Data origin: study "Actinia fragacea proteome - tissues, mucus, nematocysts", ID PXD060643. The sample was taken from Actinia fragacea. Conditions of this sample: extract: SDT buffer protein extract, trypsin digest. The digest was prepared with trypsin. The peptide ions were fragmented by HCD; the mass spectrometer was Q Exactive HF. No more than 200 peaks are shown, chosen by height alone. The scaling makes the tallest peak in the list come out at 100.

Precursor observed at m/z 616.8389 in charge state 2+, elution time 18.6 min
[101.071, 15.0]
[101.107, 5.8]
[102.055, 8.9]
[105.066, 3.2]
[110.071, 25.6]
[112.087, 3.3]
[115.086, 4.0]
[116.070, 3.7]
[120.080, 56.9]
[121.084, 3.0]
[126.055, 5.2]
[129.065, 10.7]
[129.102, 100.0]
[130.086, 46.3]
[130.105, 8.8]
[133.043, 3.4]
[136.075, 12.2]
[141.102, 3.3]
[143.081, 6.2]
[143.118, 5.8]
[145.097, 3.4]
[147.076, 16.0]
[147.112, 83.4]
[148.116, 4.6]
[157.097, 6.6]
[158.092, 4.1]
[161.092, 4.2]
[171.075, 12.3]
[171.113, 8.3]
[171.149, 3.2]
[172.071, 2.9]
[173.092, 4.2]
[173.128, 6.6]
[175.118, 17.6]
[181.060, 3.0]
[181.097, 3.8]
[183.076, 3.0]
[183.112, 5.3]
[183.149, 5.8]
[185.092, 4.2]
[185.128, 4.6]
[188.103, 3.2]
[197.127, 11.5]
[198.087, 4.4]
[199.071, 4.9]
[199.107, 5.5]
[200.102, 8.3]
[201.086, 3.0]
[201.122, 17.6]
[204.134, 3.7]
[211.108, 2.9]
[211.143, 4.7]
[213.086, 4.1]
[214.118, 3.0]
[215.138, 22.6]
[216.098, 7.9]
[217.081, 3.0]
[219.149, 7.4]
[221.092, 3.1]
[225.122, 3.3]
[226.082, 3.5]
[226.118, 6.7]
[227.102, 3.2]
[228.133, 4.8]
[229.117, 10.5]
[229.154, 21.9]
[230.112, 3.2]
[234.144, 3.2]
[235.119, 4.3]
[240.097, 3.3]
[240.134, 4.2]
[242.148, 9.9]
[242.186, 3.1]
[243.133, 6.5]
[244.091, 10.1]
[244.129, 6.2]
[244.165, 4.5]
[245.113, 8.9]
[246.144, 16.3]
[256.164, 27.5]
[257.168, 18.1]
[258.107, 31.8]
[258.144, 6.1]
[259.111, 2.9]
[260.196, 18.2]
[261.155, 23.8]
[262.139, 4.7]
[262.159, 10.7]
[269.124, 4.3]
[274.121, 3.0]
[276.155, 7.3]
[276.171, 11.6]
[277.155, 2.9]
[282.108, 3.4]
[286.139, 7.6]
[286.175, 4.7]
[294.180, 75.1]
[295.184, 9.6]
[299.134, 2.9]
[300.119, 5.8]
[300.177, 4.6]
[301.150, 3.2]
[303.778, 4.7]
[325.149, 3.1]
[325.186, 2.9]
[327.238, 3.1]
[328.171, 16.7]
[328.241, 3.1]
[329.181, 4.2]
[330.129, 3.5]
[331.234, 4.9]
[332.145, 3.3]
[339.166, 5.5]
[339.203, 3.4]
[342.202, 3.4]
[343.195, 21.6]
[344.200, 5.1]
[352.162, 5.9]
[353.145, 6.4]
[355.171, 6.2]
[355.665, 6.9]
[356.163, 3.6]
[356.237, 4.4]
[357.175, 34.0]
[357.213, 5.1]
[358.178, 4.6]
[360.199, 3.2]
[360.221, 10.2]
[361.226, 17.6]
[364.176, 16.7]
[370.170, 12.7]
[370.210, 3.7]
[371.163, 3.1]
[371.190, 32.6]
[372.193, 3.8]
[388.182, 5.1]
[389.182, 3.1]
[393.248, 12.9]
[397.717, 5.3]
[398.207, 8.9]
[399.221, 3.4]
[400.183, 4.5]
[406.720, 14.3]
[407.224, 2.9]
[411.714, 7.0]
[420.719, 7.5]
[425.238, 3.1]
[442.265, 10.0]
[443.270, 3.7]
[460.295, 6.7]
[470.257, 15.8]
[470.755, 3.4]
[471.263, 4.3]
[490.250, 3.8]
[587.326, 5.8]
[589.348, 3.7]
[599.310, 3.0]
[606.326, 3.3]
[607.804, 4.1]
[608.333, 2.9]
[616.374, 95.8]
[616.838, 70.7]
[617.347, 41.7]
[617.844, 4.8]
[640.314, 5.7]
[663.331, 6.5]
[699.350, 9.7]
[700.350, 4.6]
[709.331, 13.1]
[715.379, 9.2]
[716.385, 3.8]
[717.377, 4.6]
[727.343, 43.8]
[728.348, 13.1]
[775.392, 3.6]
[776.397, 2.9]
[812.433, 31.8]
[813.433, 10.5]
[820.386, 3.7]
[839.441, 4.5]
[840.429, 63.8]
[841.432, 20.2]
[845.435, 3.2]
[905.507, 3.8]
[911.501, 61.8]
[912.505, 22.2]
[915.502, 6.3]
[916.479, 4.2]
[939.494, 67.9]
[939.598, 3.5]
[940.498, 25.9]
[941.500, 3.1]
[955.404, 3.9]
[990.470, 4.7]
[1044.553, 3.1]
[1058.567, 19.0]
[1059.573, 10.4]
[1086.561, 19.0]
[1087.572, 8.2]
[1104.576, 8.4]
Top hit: GNRPTNSIVFK
Confidence: very strong
Modified residues: none
Chemical formula: C54H89N17O16
Monoisotopic mass: 1231.6673 Da
Mass error: -3.3 ppm
Bonds covered: 7 of 10
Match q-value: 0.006
Measured neutral mass: 1231.663 Da
Fragment matches:
m/z 129.10: y1-H2O
m/z 147.11: y1
m/z 294.18: y2
m/z 616.84: p 2+
m/z 939.49: b9
m/z 840.43: b8
m/z 911.50: a9
m/z 120.08: immonium F
m/z 130.09: y1-NH3
m/z 727.34: b7
m/z 812.43: a8
m/z 940.50: b9 M+1
m/z 912.51: a9 M+1
m/z 841.43: b8 M+1
m/z 1058.57: a10
m/z 1086.56: b10
m/z 364.18: b7 2+
m/z 328.17: b3
m/z 728.35: b7 M+1
m/z 709.33: b7-H2O
m/z 393.25: y3
m/z 276.17: y2-H2O
m/z 813.43: a8 M+1
m/z 1059.57: a10 M+1
m/z 699.35: a7
m/z 295.18: y2 M+1
m/z 130.11: y1-H2O M+1
m/z 1087.57: b10 M+1
m/z 420.72: b8 2+
m/z 411.71: b8-H2O 2+
m/z 355.67: b7-NH3 2+
m/z 355.17: b7-H2O 2+
m/z 101.11: immonium K
m/z 640.31: b6
m/z 148.12: y1 M+1
m/z 300.18: a3
m/z 700.35: a7 M+1
m/z 400.18: PTNS internal
m/z 905.51: y8
m/z 356.16: b7-NH3 2+ M+1
m/z 112.09: immonium R-NH3
m/z 941.50: b9 M+2
m/z 121.08: immonium F M+1
m/z 172.07: b2